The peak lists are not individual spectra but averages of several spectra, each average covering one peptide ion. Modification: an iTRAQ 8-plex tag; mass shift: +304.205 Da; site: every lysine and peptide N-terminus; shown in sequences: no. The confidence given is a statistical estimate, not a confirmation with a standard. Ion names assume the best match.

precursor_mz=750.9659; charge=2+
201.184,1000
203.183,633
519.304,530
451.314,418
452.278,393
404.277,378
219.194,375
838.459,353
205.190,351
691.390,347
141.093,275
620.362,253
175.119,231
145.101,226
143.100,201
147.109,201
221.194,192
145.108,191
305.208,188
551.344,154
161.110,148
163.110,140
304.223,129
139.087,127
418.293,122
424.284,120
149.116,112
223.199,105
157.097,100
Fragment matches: 305.208 = intact tag | 404.277 = b1 | 451.314 = y1 | 519.304 = b2 | 620.362 = b3 | 691.390 = b4 | 838.459 = b5
Putative peptide: VDTAFIVK (99%)
Chemical formula: C56[13C]14H117N15[15N]2O18 | Theoretical neutral mass: 1499.9173 Da | Intensity explained: 31%

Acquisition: Derived from Arabidopsis thaliana. Ion dissociation was performed by HCD.